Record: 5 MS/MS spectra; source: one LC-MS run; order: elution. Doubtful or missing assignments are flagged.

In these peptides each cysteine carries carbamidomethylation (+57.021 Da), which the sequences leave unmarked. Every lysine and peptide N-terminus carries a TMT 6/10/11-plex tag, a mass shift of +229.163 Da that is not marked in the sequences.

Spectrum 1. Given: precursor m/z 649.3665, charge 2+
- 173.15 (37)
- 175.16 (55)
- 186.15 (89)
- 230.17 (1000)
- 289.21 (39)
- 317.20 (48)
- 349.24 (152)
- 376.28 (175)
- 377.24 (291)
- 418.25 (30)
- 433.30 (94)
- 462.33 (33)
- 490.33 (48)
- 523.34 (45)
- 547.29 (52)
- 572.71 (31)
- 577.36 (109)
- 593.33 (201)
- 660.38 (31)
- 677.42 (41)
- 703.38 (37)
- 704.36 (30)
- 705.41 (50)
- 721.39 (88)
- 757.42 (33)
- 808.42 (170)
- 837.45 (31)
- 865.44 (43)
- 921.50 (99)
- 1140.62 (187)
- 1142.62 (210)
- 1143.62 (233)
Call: FLSQCGK
Estimated probability: 0.99
Identified fragments: cleaved tag = 230.17, a1 = 349.24, y1 = 376.28, b1 = 377.24, y2 = 433.30, a2 = 462.33, b2 = 490.33, b3 = 577.36, y3 = 593.33, a4 = 677.42, y4-H2O = 703.38, y4-NH3 = 704.36, b4 = 705.41, y4 = 721.39, y5 = 808.42, a5 = 837.45, b5 = 865.44, y6 = 921.50

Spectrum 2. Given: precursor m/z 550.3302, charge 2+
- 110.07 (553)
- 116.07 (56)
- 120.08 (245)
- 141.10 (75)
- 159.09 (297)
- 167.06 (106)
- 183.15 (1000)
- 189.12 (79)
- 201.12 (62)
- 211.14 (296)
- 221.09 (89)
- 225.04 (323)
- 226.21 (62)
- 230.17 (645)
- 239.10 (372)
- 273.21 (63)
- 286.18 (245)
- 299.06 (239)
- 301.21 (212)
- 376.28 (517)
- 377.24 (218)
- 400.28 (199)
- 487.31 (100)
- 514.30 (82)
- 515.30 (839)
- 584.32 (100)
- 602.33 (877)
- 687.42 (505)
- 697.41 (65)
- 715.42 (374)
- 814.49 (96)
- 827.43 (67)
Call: AVDSLVPIG
Estimated probability: 0.99
Identified fragments: y2 = 189.12, cleaved tag = 230.17, a1 = 273.21, y3 = 286.18, b1 = 301.21, b2 = 400.28, a3 = 487.31, b3 = 515.30, b4-H2O = 584.32, b4 = 602.33, a5 = 687.42, b5-H2O = 697.41, b5 = 715.42, b6 = 814.49

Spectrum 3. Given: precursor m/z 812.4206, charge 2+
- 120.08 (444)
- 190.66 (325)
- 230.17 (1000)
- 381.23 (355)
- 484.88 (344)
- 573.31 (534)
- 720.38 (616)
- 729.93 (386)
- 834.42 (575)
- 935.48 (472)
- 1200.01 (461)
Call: DDLFNTNATIVAT
Estimated probability: 0.80
Other contenders: something unlisted 0.20
Identified fragments: imm(F) = 120.08, cleaved tag = 230.17, b3 = 573.31, b4 = 720.38, b5 = 834.42, b6 = 935.48

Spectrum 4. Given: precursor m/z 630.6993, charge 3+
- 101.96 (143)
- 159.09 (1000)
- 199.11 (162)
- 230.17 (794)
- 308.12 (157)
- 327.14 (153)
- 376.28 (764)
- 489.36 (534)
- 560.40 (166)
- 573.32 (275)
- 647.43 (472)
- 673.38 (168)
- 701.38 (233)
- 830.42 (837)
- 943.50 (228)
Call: GTANQELLWSALK selected as M+1
Estimated probability: 0.99
Identified fragments: imm(W) = 159.09, cleaved tag = 230.17, y1 = 376.28, y2 = 489.36, y3 = 560.40, b4 = 573.32, y4 = 647.43, a5 = 673.38, b5 = 701.38, b6 = 830.42, b7 = 943.50

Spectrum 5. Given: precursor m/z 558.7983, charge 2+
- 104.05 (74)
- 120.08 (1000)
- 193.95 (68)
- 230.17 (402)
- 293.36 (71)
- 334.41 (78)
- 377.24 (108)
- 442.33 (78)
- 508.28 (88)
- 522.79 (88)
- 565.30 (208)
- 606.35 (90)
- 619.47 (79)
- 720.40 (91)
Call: FMGVSSFL
Estimated probability: 0.25
Other contenders: something unlisted 0.75
Identified fragments: imm(M) = 104.05, imm(F) = 120.08, cleaved tag = 230.17, b1 = 377.24, b2 = 508.28, b3 = 565.30

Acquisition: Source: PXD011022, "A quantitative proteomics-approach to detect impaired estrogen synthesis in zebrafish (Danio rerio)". Sample origin: Danio rerio. Recorded for this sample: material: liver; time: 21 days exposure. Digest: trypsin. MS used: Q Exactive.